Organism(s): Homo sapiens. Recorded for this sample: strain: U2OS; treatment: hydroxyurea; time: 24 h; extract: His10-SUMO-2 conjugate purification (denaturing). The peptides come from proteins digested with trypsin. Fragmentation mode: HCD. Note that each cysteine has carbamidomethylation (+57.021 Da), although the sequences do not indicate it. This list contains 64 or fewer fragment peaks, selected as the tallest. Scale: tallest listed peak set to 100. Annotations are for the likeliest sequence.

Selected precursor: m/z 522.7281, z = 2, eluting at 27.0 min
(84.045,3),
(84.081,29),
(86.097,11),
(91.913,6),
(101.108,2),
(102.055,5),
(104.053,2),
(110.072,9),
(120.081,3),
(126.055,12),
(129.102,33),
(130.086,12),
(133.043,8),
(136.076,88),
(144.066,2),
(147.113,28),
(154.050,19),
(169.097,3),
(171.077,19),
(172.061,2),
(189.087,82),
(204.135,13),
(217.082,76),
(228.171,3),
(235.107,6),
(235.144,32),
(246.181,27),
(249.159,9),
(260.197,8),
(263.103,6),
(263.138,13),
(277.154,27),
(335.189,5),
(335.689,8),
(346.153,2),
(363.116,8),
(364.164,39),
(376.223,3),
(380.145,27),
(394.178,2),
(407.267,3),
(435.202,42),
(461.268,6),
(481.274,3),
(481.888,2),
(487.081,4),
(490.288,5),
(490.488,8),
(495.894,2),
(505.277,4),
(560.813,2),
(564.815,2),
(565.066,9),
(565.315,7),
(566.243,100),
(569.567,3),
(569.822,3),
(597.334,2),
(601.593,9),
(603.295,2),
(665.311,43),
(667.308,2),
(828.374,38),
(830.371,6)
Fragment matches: {"147.113": "y1", "204.135": "y2", "364.164": "y3", "435.202": "y4", "566.243": "y5", "665.311": "y6", "828.374": "y7", "217.082": "b2", "380.145": "b3", "129.102": "y1-H2O", "130.086": "y1-NH3", "346.153": "y3-H2O", "189.087": "a2", "235.144": "int. YV-CO", "263.138": "int. YV", "363.116": "int. MAC", "394.178": "int. YVM", "84.045": "imm. E-H2O", "84.081": "imm. K-NH3", "101.108": "imm. K", "102.055": "imm. E", "104.053": "imm. M", "133.043": "imm. C(cam)", "136.076": "imm. Y"}
Top candidate: SEYVMACGK
Est. probability: 0.99
Monoisotopic mass: 1043.4416 Da; Bonds covered: 7 of 8; Species: Homo sapiens